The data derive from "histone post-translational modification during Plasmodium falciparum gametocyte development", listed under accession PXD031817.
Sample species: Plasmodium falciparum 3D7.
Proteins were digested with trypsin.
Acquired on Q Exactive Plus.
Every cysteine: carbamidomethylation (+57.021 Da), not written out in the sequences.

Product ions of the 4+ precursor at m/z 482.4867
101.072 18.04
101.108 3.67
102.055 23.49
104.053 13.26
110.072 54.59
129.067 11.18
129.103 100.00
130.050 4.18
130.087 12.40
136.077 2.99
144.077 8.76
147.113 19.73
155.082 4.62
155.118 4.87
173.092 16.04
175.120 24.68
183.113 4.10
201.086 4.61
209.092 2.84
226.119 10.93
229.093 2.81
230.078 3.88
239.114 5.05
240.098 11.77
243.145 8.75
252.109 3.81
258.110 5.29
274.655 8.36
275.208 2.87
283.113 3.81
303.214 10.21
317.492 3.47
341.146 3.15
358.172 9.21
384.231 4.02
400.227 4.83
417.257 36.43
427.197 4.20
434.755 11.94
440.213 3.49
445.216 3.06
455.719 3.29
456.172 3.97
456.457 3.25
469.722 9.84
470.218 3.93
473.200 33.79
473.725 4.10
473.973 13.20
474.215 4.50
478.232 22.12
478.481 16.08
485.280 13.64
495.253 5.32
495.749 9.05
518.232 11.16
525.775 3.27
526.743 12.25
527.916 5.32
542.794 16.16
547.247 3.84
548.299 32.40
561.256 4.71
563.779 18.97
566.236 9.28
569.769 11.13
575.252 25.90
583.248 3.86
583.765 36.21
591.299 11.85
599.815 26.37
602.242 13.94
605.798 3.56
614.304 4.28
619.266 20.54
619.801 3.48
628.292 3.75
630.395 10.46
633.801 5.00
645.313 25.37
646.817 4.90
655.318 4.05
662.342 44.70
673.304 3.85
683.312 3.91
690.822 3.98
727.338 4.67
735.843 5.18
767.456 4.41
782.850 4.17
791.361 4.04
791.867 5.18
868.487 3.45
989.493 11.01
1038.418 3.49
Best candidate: KAEQENTHNNVNMNKR [99%]
Mods: none
Calculated monoisotopic mass: 1925.9126 Da
Explained intensity: 55%
Cleavages seen: 11 of 15
Species: Plasmodium falciparum
Measured neutral mass: 1925.918 Da
Assignments: 101.072 is imm Q, 101.108 is a1, 102.055 is imm E, 104.053 is imm M, 110.072 is imm H, 173.092 is int(AE-CO), 175.120 is y1, 183.113 is b2-NH3, 201.086 is int(AE), 229.093 is int(NN), 239.114 is int(TH), 240.098 is int(EQ-H2O), 243.145 is int(NK), 252.109 is int(HN), 258.110 is int(EQ), 274.655 is y4++, 303.214 is y2, 400.227 is y3-NH3, 417.257 is y3, 440.213 is b4-NH3, 469.722 is b8++, 473.200 is int(QENT), 478.232 is parent-NH3++++, 478.481 is parent-NH3++++ 13C, 495.253 is y8++, 518.232 is b9-NH3++, 526.743 is b9++, 548.299 is y4, 563.779 is y9++, 575.252 is b10-NH3++, 583.765 is b10++, 605.798 is y10-NH3++, 614.304 is y10++, 645.313 is y5-NH3, 662.342 is y5, 727.338 is y12-NH3++, 735.843 is y12++, 791.361 is y13-NH3++, 791.867 is y13-NH3++ 13C, 989.493 is y8